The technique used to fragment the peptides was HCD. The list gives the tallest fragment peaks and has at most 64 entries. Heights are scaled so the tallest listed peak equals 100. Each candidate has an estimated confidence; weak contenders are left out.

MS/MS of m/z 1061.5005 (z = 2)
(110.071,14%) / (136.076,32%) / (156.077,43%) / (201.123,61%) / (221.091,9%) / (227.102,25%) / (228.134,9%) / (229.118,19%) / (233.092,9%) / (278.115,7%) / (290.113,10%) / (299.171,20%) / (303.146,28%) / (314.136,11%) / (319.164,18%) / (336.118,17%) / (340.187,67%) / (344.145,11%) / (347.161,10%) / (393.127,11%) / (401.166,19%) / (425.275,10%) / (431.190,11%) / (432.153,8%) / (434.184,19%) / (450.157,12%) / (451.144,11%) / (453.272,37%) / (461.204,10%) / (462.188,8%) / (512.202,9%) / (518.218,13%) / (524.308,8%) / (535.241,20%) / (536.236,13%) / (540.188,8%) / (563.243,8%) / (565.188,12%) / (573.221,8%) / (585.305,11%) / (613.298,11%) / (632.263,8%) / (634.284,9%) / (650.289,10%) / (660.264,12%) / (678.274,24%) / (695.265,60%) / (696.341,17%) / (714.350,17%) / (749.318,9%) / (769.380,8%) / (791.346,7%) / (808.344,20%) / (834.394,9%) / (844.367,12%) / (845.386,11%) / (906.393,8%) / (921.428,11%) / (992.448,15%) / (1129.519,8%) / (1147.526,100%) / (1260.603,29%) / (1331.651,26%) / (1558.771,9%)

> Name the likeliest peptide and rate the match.
DIDGYGGIALPELIC(+57.02)TMFH, 99%

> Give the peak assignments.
{"110.071": "H immonium", "136.076": "Y immonium", "156.077": "y1", "201.123": "a2", "221.091": "internal GY", "227.102": "internal PE", "228.134": "internal GGI", "229.118": "b2", "278.115": "internal GYG", "299.171": "internal GGIA", "303.146": "y2", "336.118": "internal DGY", "340.187": "internal LPE", "344.145": "b3", "393.127": "internal C(+57.02)TM", "401.166": "b4", "434.184": "y3", "453.272": "internal LPEL", "535.241": "y4", "613.298": "internal PELIC(+57.02)", "660.264": "b7-H2O", "678.274": "b7", "695.265": "y5", "714.350": "internal PELIC(+57.02)T", "791.346": "b8", "808.344": "y6", "921.428": "y7", "1129.519": "y9-H2O", "1147.526": "y9", "1260.603": "y10", "1331.651": "y11", "1558.771": "y14"}